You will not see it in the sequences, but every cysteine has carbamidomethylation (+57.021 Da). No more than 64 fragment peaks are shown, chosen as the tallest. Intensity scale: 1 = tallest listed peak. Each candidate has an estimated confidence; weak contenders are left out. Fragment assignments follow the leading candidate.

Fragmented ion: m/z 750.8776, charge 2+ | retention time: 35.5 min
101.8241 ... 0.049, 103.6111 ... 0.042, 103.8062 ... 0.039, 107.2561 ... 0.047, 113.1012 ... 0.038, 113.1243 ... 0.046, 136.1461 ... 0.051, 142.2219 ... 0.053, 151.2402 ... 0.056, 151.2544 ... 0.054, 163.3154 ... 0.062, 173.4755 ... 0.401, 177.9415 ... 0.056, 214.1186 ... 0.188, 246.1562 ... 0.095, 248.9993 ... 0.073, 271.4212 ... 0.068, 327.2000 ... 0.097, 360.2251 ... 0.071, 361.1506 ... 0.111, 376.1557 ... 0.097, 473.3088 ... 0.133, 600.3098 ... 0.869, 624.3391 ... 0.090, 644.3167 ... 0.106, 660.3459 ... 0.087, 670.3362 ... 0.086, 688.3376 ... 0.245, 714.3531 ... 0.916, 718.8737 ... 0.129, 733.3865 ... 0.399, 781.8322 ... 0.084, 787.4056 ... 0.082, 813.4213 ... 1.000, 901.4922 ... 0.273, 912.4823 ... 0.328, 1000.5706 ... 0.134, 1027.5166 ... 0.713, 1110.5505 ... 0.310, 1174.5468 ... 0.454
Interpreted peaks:
246.16 → y2
600.31 → y5
714.35 → y6
813.42 → y7
912.48 → y8
1027.52 → y9
1174.55 → y10
644.32 → y11²⁺
214.12 → b3
327.20 → b4
688.34 → b7
787.41 → b8
1110.55 → y10-CH4SO
624.34 → b7-CH4SO
718.87 → parent-CH4SO²⁺
376.16 → internal-IM(+15.99)D
Assignment: GGVIM(+15.99)DVVNPEQAR (99%)
Calculated mass: 1499.7402 Da
Error: +0.3 ppm
Bonds covered: 8 of 13
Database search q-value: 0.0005
Protein's organism: Schizosaccharomyces japonicus

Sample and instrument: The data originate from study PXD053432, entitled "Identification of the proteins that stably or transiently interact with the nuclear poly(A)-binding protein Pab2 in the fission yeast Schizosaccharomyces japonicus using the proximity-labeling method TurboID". Sample species: Schizosaccharomyces japonicus. Sample conditions: material: vegetative cells; genotype: parental strain (untagged); treatment: no bait (parental control); extract: streptavidin enrichment of biotinylated proteins. Digestion protease: trypsin. The instrument was Orbitrap Fusion, and the fragmentation method was HCD.